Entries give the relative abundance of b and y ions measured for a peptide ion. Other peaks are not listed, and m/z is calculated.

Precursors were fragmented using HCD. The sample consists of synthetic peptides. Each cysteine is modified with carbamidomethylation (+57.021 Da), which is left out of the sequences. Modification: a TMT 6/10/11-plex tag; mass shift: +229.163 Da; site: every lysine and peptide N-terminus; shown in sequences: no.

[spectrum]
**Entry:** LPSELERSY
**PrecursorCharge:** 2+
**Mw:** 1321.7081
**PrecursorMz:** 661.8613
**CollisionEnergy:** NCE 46
peak|m/z|RelativeIntensity|label
1|182.081|21|y(1)
2|343.254|100|b(1)
3|425.214|30|y(3)
4|440.307|8|b(2)
5|527.339|23|b(3)
6|554.257|4|y(4)
7|571.324|9|b(8)++
8|656.382|91|b(4)
9|667.341|27|y(5)
10|769.466|12|b(5)
11|796.384|5|y(6)
12|883.416|14|y(7)
13|898.508|9|b(6)
14|980.468|44|y(8)

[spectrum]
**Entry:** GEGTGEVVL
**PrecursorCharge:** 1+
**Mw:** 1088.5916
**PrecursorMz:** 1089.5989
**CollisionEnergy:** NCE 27
peak|m/z|RelativeIntensity|label
1|287.192|4|b(1)
2|416.234|21|b(2)
3|473.256|6|b(3)
4|574.303|15|b(4)
5|631.325|9|b(5)
6|760.367|60|b(6)
7|859.436|85|b(7)
8|958.504|100|b(8)

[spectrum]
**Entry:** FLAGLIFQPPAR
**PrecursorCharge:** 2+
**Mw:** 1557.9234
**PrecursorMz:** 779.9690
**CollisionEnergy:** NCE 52
peak|m/z|RelativeIntensity|label
1|175.119|48|y(1)
2|246.156|4|y(2)
3|343.209|10|y(3)
4|377.239|100|b(1)
5|440.262|38|y(4)
6|490.323|39|b(2)
7|561.360|34|b(3)
8|568.320|4|y(5)
9|618.381|95|b(4)
10|715.389|3|y(6)
11|731.465|42|b(5)
12|828.473|1|y(7)
13|844.549|7|b(6)
14|998.578|2|y(9)